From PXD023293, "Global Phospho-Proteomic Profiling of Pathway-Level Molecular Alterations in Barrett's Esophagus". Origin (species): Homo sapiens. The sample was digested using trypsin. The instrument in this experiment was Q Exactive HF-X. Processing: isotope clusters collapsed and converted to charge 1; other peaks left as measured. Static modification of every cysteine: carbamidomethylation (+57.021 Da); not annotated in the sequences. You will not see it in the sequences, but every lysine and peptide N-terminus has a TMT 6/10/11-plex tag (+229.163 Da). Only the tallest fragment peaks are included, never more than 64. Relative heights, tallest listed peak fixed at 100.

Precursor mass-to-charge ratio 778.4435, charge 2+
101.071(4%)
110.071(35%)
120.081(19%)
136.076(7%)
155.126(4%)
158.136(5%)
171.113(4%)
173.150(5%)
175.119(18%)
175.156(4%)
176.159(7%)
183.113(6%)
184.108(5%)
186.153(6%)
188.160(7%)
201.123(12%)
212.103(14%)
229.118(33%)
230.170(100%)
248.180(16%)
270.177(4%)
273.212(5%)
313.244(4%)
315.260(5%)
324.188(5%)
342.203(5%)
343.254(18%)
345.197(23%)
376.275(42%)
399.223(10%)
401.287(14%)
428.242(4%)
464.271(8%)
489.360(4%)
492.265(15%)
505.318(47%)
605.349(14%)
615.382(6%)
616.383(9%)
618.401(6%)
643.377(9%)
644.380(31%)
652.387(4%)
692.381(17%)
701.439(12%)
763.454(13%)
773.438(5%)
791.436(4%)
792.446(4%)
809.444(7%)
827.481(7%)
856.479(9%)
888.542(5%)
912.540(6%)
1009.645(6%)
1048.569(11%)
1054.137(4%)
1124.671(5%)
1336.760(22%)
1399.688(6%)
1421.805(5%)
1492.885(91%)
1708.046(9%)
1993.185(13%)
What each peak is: 376.275 y1 | 505.318 y2 | 618.401 y3 | 345.197 b1 | 492.265 b2 | 605.349 b3 | 692.381 b4 | 701.439 y4-CH4SO | 773.438 b5-H2O | 464.271 a2 | 120.081 imm(F) | 230.170 cleaved tag
Peptide matches:
1. DFLSVM[Oxidation]LEK	firm, 99%
Mods: oxidation on M6; Calculated monoisotopic mass: 1554.8733 Da; Matched intensity: 35%; Protein match: Glutathione S-transferase kappa 1 (GSTK1, Q9Y2Q3); Protein's organism: Homo sapiens